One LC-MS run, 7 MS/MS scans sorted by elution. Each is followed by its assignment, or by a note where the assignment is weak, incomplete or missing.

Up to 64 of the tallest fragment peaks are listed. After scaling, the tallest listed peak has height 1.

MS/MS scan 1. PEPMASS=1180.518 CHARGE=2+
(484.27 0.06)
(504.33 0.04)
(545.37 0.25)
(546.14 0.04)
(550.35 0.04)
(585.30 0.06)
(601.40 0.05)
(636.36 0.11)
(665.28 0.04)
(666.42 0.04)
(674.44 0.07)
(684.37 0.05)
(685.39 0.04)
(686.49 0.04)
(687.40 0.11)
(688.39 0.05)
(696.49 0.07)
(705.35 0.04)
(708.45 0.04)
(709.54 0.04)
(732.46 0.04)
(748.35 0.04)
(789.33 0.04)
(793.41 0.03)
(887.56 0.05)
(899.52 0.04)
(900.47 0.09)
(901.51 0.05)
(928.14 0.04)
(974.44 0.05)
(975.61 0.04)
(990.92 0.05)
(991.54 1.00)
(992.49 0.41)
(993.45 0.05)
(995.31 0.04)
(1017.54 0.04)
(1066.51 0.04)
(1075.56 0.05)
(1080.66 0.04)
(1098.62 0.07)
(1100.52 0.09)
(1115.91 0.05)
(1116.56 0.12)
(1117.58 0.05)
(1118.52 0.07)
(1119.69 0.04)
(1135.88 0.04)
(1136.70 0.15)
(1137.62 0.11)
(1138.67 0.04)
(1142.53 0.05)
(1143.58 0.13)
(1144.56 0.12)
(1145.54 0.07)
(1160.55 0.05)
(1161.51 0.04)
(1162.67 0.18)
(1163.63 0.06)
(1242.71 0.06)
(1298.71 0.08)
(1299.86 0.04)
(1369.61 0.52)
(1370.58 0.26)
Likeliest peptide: not identified

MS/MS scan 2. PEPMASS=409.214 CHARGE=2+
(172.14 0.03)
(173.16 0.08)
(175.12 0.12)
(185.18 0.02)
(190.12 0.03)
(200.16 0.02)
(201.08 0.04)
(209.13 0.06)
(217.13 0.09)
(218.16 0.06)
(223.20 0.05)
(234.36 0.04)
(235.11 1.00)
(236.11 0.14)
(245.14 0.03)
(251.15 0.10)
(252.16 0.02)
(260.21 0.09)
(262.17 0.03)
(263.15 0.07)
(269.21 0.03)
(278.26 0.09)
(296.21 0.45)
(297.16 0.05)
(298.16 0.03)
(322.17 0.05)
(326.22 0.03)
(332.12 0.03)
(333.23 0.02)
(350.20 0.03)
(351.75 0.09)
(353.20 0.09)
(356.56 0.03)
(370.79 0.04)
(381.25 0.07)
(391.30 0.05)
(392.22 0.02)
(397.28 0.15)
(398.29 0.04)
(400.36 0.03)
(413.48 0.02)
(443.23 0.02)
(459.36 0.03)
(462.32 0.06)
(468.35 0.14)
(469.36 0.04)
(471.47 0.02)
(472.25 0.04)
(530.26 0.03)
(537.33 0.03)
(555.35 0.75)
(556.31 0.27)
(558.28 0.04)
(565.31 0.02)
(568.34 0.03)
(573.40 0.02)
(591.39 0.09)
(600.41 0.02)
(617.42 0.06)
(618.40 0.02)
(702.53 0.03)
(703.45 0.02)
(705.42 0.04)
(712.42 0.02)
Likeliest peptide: DFSAHIK
Confidence: leaning, 80%
Peak annotations: 235.11 (a2), 555.35 (y5), 556.31 (y5 M+1), 397.28 (y3), 468.35 (y4), 278.26 (y5 2+), 260.21 (y2), 351.75 (y6 2+), 263.15 (b2), 322.17 (a3), 398.29 (y3 M+1), 558.28 (b5), 469.36 (y4 M+1), 245.14 (b2-H2O), 332.12 (b3-H2O), 537.33 (y5-H2O), 350.20 (b3)

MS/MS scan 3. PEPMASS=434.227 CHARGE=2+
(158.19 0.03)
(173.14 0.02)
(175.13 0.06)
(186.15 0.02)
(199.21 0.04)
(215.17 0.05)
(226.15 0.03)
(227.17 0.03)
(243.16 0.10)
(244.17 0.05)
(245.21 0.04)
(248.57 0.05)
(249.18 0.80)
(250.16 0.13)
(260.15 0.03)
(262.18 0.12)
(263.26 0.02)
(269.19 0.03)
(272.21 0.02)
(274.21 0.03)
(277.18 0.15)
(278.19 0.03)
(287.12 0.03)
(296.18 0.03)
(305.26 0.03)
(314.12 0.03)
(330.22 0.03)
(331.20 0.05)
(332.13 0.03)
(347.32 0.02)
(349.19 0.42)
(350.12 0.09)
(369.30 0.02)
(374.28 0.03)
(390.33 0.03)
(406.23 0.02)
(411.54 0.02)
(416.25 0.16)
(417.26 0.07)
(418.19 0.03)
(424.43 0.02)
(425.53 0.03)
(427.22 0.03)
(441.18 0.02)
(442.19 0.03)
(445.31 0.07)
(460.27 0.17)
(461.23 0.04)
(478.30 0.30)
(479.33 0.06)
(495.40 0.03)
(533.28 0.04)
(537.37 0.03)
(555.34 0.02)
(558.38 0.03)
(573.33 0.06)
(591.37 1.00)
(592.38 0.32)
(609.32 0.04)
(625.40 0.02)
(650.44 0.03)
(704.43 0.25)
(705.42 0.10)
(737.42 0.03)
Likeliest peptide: YIIESDK
Confidence: fairly confident, 85%
Mods: none | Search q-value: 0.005
Peak annotations: 591.37 (y5), 249.18 (a2), 349.19 (y3), 592.38 (y5 M+1), 478.30 (y4), 704.43 (y6), 460.27 (y4-H2O), 277.18 (b2), 262.18 (y2), 705.42 (y6 M+1), 350.12 (y3 M+1), 573.33 (y5-H2O), 479.33 (y4 M+1), 331.20 (y3-H2O), 390.33 (b3)

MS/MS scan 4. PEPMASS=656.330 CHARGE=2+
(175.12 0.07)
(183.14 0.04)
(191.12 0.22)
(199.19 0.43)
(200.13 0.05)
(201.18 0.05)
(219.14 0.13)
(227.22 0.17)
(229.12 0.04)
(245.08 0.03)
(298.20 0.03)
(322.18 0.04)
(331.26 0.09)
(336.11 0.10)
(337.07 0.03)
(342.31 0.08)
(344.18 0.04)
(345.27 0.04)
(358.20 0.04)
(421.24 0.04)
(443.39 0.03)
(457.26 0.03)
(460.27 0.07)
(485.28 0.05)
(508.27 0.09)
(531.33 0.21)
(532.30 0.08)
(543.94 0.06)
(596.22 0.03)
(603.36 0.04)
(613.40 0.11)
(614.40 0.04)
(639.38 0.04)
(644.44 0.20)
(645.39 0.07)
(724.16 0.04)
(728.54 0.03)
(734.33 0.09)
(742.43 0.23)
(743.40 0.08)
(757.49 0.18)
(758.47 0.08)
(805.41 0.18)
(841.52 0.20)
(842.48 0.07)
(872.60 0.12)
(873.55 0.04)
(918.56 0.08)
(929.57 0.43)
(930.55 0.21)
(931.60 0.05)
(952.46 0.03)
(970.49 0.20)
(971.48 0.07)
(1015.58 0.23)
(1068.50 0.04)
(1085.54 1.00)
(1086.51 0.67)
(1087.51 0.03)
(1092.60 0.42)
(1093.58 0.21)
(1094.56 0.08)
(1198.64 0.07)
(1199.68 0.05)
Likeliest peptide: LIDEVEQYFR
Confidence: confident, 99%
Mods: none | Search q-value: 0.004
Peak annotations: 1085.54 (y8), 1086.51 (y8 M+1), 199.19 (a2), 742.43 (y5), 970.49 (y7), 841.52 (y6), 227.22 (b2), 613.40 (y4), 743.40 (y5 M+1), 342.31 (b3), 842.48 (y6 M+1), 1198.64 (y9), 175.12 (y1), 971.48 (y7 M+1), 1199.68 (y9 M+1), 485.28 (y3), 614.40 (y4 M+1), 1068.50 (y8-NH3), 421.24 (y6 2+), 322.18 (y2), 952.46 (y7-H2O), 443.39 (a4)

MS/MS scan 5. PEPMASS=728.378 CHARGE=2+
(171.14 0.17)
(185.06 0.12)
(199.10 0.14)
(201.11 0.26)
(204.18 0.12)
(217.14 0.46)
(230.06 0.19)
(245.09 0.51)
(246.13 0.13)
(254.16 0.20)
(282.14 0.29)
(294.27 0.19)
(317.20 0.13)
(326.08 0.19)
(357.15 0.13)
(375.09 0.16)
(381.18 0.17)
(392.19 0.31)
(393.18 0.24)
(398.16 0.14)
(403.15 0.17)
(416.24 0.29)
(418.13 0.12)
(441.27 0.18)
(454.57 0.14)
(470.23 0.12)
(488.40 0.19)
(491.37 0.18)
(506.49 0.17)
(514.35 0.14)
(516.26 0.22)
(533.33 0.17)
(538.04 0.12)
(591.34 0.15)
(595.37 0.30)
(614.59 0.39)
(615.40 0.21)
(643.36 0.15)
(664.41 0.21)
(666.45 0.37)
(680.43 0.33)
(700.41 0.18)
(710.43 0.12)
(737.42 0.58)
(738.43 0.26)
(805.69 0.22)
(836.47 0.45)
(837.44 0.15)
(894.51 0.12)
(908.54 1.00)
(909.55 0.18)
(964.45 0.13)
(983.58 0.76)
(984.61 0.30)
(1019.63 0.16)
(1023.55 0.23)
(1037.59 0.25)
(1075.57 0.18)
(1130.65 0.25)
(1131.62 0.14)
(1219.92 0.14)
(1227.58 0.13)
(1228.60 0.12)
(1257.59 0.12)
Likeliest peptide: DLPFFVAAGYEVK
Confidence: confident, 99%
Mods: none | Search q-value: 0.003
Peak annotations: 983.58 (y9), 737.42 (y7), 836.47 (y8), 614.59 (y11 2+), 666.45 (y6), 984.61 (y9 M+1), 595.37 (y5), 738.43 (y7 M+1), 201.11 (a2), 1130.65 (y10), 326.08 (b3), 837.44 (y8 M+1), 1131.62 (y10 M+1), 1227.58 (y11), 1228.60 (y11 M+1)

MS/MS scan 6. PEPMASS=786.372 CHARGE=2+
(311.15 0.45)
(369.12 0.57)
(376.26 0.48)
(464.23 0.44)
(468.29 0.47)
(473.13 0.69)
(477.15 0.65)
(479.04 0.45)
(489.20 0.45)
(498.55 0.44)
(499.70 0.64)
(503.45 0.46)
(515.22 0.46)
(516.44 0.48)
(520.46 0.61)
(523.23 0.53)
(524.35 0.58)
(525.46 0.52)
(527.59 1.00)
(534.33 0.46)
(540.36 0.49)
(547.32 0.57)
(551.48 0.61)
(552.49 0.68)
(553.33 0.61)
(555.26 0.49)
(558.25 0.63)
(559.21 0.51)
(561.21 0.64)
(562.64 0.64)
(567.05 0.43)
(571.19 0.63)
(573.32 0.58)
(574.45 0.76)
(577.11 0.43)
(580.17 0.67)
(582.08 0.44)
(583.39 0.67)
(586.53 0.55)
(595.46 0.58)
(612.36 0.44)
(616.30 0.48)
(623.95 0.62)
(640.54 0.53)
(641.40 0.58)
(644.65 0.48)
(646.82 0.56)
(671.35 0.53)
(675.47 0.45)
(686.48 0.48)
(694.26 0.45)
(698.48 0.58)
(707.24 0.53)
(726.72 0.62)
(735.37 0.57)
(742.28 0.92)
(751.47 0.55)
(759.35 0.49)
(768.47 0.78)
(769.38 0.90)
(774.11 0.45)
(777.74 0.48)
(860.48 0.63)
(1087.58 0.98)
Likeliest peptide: no peptide assigned

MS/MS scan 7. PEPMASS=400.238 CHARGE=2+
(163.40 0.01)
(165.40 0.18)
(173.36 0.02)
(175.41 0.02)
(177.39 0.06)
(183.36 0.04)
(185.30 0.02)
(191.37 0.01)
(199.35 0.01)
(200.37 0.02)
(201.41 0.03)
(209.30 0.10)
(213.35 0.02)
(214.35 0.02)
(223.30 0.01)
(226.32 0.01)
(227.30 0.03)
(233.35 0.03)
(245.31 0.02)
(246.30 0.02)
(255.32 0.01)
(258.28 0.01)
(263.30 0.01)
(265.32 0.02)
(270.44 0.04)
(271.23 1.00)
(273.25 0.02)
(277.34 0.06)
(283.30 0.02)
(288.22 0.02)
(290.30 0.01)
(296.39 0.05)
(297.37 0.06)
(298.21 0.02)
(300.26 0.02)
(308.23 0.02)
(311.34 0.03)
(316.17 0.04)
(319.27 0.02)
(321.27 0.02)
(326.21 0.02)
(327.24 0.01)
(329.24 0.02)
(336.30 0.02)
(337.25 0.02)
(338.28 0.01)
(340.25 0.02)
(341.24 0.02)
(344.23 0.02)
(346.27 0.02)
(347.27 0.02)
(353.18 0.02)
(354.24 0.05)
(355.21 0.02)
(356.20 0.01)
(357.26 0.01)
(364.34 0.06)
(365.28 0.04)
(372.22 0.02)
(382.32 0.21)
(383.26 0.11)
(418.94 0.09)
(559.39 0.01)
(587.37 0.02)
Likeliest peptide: not identified

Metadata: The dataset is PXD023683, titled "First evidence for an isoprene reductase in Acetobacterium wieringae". Sample conditions: organism: enrichment culture (Acetobacterium wieringae and Comamonas sp.); material: cells; medium: H2/bicarbonate minimal medium; treatment: isoprene; time: 10 days. The proteins underwent trypsin digestion. MS instrument: Orbitrap Fusion Lumos | fragmentation: HCD. Fragment tolerance: 0.5 m/z.